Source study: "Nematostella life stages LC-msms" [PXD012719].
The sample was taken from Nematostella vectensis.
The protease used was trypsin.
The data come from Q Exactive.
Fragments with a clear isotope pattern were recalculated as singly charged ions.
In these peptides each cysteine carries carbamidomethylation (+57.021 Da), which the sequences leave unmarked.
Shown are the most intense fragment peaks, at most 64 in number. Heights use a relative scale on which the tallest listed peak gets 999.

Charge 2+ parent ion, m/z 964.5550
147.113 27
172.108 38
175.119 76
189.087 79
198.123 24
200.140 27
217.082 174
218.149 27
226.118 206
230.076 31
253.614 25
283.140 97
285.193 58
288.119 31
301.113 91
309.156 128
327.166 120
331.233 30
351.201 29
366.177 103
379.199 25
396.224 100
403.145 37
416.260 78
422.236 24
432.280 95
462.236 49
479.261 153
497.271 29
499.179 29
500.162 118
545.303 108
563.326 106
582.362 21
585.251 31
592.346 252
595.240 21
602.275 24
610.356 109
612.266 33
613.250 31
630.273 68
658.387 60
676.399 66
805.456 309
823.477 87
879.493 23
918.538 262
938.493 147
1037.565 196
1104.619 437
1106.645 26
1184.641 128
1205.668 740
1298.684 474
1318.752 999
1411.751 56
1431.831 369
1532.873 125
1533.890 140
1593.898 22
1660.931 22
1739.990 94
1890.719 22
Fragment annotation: 175.119 is y1 +R, 416.260 is y3 +QL, 545.303 is y4 +E, 658.387 is y5 +L, 805.456 is y6 +F, 918.538 is y7 +I, 1104.619 is y8 +W, 1205.668 is y9 +T, 1318.752 is y10 +L, 1431.831 is y11 +I, 1532.873 is y12 +T, 1660.931 is y13 +Q, 879.493 is y14^2+ +P, 396.224 is b4, 497.271 is b5 +T, 610.356 is b6 +I, 1739.990 is y14-18, 379.199 is b4-17, 479.261 is b5-18, 592.346 is b6-18, 582.362 is a6, 198.123 is PQ-28 internal, 226.118 is PQ internal, 283.140 is GPQ internal, 309.156 is PQT-18 internal, 327.166 is PQT internal, 1533.890 is y12 M+1
Best match: LGPQTILTWIFLEQLR
Confidence: 0.99
Mods: none
Elemental formula: C92H146N22O23
Calculated monoisotopic mass: 1927.0931 Da
Error: +1.2 ppm
From protein: Mitochondrial dicarboxylate carrier (NEMVEDRAFT_v1g189804, A7SH35)
Position in protein: 276-291
Residues the ladder does not order: L1-G2, Q14-L15